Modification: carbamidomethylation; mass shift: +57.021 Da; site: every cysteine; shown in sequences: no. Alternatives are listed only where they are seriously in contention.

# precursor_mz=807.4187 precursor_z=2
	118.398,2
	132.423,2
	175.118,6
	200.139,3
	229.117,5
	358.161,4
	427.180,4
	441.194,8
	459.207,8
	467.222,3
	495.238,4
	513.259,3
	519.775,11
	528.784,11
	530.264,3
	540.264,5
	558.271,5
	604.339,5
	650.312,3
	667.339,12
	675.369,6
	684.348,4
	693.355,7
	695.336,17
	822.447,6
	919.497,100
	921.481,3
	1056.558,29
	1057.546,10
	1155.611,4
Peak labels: [(175.12, "y_1"), (604.34, "y_5"), (675.37, "y_6"), (822.45, "y_7"), (919.50, "y_8"), (1056.56, "y_9"), (528.78, "y_9²⁺"), (1155.61, "y_10"), (693.36, "y_12²⁺"), (229.12, "b_2"), (358.16, "b_3"), (459.21, "b_4"), (558.27, "b_5"), (695.34, "b_6"), (519.78, "y_9-H2O²⁺"), (684.35, "y_12-H2O²⁺"), (441.19, "b_4-H2O"), (540.26, "b_5-H2O"), (667.34, "a_6"), (467.22, "internal ETVH")]
Likeliest peptide: LDETVHPFATTINR
Certainty: 99%
Modifications: none
Cleavages seen: 9 of 13
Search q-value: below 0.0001
Protein: Metal-dependent carboxypeptidase (BATR1942_08895, A0ABN3ZD92)
Residues: 229-242
Order taken from the database: L1-D2, T10-N13

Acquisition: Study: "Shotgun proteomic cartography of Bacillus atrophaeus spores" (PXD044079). Species: Bacillus atrophaeus ATCC 9372. Protein digestion was performed with trypsin. The instrument used was Q Exactive HF.